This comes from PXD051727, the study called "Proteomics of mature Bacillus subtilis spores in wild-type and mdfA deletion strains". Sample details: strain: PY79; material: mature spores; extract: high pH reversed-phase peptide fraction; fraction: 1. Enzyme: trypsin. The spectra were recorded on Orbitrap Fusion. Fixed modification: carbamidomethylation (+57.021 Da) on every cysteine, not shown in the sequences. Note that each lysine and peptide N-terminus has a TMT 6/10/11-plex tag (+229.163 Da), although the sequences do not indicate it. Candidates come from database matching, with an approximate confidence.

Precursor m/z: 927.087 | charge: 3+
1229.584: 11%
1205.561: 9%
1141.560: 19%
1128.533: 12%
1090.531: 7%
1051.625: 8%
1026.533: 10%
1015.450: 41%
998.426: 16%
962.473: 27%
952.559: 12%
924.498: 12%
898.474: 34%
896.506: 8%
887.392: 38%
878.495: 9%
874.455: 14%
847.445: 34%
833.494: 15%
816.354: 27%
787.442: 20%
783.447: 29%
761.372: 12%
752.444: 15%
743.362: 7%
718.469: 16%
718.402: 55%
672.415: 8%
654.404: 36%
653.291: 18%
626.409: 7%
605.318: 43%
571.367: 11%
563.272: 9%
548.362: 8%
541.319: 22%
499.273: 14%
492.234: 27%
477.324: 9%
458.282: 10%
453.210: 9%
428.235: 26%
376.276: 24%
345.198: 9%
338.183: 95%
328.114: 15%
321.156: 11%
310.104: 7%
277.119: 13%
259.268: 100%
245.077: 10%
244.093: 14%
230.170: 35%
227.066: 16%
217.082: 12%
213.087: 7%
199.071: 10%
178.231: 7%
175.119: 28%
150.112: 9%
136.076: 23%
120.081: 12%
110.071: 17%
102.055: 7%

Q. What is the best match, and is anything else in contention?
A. M[+15.9949]DLIEDQDTEDTIQAYAEDYR (prob. 98%)

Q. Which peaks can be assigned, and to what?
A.
102.055: imm. E
136.076: imm. Y
175.119: y1
199.071: internal DT-H2O
217.082: internal DT
227.066: internal ED-H2O
230.170: intact tag
244.093: internal DQ
245.077: internal ED
321.156: y2-NH3
338.183: y2
428.235: b2-CH4SO
453.210: y3
492.234: b2
541.319: b3-CH4SO
605.318: b3
653.291: y5
654.404: b4-CH4SO
718.402: b4
783.447: b5-CH4SO
816.354: y6
847.445: b5
887.392: y7
898.474: b6-CH4SO
962.473: b6
998.426: y8-NH3
1015.450: y8
1026.533: b7-CH4SO
1090.531: b7
1128.533: y9
1141.560: b8-CH4SO
1205.561: b8
1229.584: y10

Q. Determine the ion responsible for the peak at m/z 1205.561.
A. The peak at m/z 1205.561 is the ion b8, which here means the first 8 residues (MDLIEDQD), charge 1+.